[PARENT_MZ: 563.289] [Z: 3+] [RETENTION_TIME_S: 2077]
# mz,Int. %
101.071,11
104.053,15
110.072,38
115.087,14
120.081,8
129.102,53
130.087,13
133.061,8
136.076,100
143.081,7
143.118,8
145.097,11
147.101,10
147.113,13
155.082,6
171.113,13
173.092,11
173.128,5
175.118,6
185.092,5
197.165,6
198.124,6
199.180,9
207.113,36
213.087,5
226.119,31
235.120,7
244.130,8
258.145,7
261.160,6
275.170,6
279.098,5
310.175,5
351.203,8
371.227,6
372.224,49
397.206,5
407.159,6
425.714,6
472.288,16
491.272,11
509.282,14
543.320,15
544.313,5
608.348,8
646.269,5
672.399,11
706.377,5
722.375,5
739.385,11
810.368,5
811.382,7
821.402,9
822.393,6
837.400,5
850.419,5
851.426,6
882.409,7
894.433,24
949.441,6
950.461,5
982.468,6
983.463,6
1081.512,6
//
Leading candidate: KLETAYDQMVHPQK - almost certain
Molecular formula: C74H118N20O23S
Calculated monoisotopic mass: 1686.8399 Da
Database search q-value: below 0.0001
Order not fixed by the main ion series: K1-E3, T4-A5
Annotation:
* 147.113 = y1 +K
* 275.170 = y2 +Q
* 372.224 = y3 +P
* 509.282 = y4 +H
* 608.348 = y5 +V
* 739.385 = y6 +M
* 982.468 = y8 +DQ
* 371.227 = b3 +KLE
* 543.320 = b5 +TA
* 706.377 = b6 +Y
* 821.402 = b7 +D
* 129.102 = y1-H2O
* 130.087 = y1-NH3
* 258.145 = y2-NH3
* 491.272 = y4-H2O
* 722.375 = y6-NH3
* 850.419 = y7-NH3
* 425.714 = y7-NH3++
* 145.097 = internal TA-CO
* 155.082 = internal TA-H2O
* 173.092 = internal TA
* 198.124 = internal PQ-CO
* 226.119 = internal PQ
* 235.120 = internal HP
* 279.098 = internal YD
* 101.071 = immonium Q
* 104.053 = immonium M
* 110.072 = immonium H
* 136.076 = immonium Y
* 983.463 = y8 isotope

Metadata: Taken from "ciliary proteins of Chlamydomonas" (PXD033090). This sample is of Chlamydomonas reinhardtii origin. Recorded for this sample: strain: 21gr (CC-1690, mt+); genotype: wild type; material: cilia. Digested with trypsin. The fragmentation method was HCD, and the measurements were made on Q Exactive HF.